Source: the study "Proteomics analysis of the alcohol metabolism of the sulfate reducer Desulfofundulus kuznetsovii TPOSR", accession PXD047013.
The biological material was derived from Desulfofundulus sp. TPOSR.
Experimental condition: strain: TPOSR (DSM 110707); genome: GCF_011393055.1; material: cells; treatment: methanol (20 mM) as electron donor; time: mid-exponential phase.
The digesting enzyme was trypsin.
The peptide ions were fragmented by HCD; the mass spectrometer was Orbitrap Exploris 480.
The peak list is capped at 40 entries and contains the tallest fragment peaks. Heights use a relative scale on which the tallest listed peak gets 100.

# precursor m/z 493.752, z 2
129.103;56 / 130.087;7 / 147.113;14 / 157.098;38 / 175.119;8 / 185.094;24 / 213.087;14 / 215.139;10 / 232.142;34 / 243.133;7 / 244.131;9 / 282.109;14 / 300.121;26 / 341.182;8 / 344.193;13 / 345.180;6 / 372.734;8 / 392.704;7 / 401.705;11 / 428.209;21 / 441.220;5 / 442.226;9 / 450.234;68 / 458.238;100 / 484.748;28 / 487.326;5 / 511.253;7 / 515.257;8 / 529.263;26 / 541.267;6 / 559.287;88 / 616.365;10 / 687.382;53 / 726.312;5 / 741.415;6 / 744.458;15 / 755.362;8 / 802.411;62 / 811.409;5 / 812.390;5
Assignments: {"175.119": "y1", "232.142": "y2", "458.238": "y4", "559.287": "y5", "687.382": "y6", "344.193": "y6++", "802.411": "y7", "401.705": "y7++", "450.234": "y8++", "185.094": "b2", "300.121": "b3", "529.263": "b5", "755.362": "b7", "812.390": "b8", "392.704": "y7-H2O++", "282.109": "b3-H2O", "511.253": "b5-H2O", "157.098": "a2", "484.748": "prec-H2O++", "213.087": "internal PD", "244.131": "internal DK", "341.182": "internal PDK", "345.180": "internal DKT"}
ID: SPDKTPEGR - very high, 99%
PTMs: none
Chemical formula: C40H67N13O16
Calculated monoisotopic mass: 985.4829 Da
Intensity explained: 77%
Bond coverage: 7 of 8
Stretches of unproven order: P6-E7